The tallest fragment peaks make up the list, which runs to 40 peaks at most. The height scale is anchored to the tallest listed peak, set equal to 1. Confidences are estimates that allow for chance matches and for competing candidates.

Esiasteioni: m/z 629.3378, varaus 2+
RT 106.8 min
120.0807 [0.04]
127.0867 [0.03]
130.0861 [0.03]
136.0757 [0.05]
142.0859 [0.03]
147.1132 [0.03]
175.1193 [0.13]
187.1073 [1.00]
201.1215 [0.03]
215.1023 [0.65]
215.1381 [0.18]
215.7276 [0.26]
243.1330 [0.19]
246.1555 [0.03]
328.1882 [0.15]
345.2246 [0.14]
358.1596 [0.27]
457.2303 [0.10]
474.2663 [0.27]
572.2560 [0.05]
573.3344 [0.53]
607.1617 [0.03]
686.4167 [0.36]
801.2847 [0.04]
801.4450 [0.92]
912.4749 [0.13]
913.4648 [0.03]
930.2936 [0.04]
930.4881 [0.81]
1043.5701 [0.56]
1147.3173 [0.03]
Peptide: DVLEDIVEVAR, 0.99
Modifications: none
Error: -0.1 ppm
Intensity explained: 91%
Cleavages seen: 9 of 10
Protein: alanine transaminase (IGS65_009315, A0AAX1K5F5)
Species: Streptococcus mutans
Residues the ladder does not order: D1-V2
Labelled peaks: 175.1193 -> y1; 246.1555 -> y2; 345.2246 -> y3; 474.2663 -> y4; 573.3344 -> y5; 686.4167 -> y6; 801.4450 -> y7; 930.4881 -> y8; 1043.5701 -> y9; 215.1023 -> b2; 328.1882 -> b3; 457.2303 -> b4; 572.2560 -> b5; 912.4749 -> y8-H2O; 187.1073 -> a2; 215.1381 -> int LE-CO; 243.1330 -> int LE; 358.1596 -> int LED

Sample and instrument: The sample was sourced from Streptococcus mutans serotype C. Proteolysis: trypsin. Instrument for these spectra: Q Exactive HF.